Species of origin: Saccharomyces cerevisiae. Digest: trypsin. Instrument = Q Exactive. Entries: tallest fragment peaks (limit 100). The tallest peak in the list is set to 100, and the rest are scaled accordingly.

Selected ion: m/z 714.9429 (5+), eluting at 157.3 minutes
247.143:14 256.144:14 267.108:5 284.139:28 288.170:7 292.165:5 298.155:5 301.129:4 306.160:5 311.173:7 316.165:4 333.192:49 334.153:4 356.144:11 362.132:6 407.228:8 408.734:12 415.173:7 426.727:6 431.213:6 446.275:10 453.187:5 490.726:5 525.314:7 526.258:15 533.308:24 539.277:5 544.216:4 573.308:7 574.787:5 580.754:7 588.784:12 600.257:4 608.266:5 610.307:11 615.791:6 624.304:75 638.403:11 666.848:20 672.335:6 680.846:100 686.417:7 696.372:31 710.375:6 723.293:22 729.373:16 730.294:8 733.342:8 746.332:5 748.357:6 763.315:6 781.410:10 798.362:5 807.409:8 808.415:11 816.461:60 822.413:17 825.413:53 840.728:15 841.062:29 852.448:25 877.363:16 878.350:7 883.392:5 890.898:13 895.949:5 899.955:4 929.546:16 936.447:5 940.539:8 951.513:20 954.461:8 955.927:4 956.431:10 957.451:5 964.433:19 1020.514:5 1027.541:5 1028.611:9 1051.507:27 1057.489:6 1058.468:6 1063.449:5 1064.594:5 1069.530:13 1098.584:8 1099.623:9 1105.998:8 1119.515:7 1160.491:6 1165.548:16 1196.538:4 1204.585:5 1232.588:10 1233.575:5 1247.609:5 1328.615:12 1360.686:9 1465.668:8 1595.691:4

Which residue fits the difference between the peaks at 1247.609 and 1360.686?
Difference 113.077, in line with leucine or isoleucine (L/I) (residue mass 113.084).

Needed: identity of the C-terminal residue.
Lysine, written K.

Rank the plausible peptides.
KYSNDDTRPVALPWFWEHYNPEEYSIWK
How sure: near certain

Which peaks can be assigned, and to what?
256.144 [int PW-28], 267.108 [int EH], 284.139 [int PW], 292.165 [b2], 301.129 [int HY], 306.160 [int WF-28], 316.165 [y2-17], 333.192 [y2], 334.153 [int WF], 356.144 [int PEE], 415.173 [int HYN], 446.275 [y3], 453.187 [int WEH], 490.726 [b8^2+], 526.258 [y8^2+], 533.308 [y4], 544.216 [int EHYN], 588.784 [b10^2+], 600.257 [int FWEH], 608.266 [b5], 615.791 [b11-17^2+], 624.304 [b11^2+], 672.335 [b12-17^2+], 680.846 [b12^2+], 696.372 [y5], 723.293 [b6], 729.373 [b13^2+], 733.342 [y11^2+], 746.332 [int PWFWE], 748.357 [b18^3+], 807.409 [y6-18], 822.413 [b14^2+], 825.413 [y6], 840.728 [b20^3+], 841.062 [b20^3+ isotope], 883.392 [int PWFWEH], 890.898 [y13^2+], 895.949 [b15^2+], 936.447 [y7-18], 954.461 [y7], 955.927 [y14-17^2+], 956.431 [y14-17^2+ isotope], 964.433 [y14^2+], 1051.507 [y8], 1105.998 [y16^2+], 1165.548 [y9], 1247.609 [b11], 1328.615 [y10], 1360.686 [b12], 1465.668 [y11]

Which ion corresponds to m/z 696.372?
You are looking at y5 at m/z 696.372, which corresponds to the last 5 residues (YSIWK), charge 1+.

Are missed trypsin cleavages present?
1, on the C-terminal side of K1.

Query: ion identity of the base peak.
m/z 680.846 is assigned as b12^2+, that is, the first 12 residues (KYSNDDTRPVAL), charge 2+.

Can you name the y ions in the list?
y2, y3, y4, y5, y6, y7, y8, y9, y10, y11, y13, y14 and y16.